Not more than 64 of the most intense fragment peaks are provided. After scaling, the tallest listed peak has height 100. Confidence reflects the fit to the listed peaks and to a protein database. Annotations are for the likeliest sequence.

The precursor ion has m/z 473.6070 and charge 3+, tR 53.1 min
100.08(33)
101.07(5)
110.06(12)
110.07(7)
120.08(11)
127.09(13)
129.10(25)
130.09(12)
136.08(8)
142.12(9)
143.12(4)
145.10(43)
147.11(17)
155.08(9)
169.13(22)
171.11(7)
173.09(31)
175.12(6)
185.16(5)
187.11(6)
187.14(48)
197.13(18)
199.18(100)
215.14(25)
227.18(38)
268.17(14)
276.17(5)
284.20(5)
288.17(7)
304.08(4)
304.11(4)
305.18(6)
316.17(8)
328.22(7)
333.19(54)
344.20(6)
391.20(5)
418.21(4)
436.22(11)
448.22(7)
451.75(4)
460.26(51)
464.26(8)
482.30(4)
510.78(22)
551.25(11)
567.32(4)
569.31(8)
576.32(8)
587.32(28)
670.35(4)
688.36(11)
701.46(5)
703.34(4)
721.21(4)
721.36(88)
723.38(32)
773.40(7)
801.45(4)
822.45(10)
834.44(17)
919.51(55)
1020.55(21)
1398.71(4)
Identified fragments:
  147.11 y1 +K
  333.19 y2 +W
  448.22 y3 +D
  576.32 y4 +K
  723.38 y5 +F
  822.45 y6 +V
  919.51 y7 +P
  460.26 y7++
  1020.55 y8 +T
  510.78 y8++
  567.32 y9++ +I
  173.09 b2 +AT
  129.10 y1-H2O
  130.09 y1-NH3
  316.17 y2-NH3
  451.75 y7-NH3++
  155.08 b2-H2O
  268.17 b3-H2O
  482.30 b5-H2O
  145.10 a2
  328.22 internal-TII
  344.20 internal-PVF
  391.20 internal-FKD
  587.32 internal-PVFKD
  773.40 internal-PVFKDW
  120.08 imm F
Proposed peptide: ATIITPVFKDWK
How sure: high, 99%
Modified residues: none
Formula: C69H107N15O17
Error: +1.6 ppm
Share of listed intensity explained: 46%
Cleavages seen: 10 of 11
Order not shown by the fragments: A1-T2
Apparently also in the isolation window: LLGIDMGTK [z=2] - b2 227.18, b3 284.20, y3 305.18, y4 436.22, y5 551.25, y7 721.36, y8 834.44

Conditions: The specimen is from Maribacter sp. MAR_2009_72. The sample: strain: MAR_2009_72 (DSM 29384); material: cells; medium: HaHa_100V with 0.3 g/L casamino acids; treatment: galactose; dose: 2 g/L; time: harvest at OD600 0.25. Protein digestion was performed with trypsin. The measurements used Q Exactive HF as the mass spectrometer and HCD for fragmentation.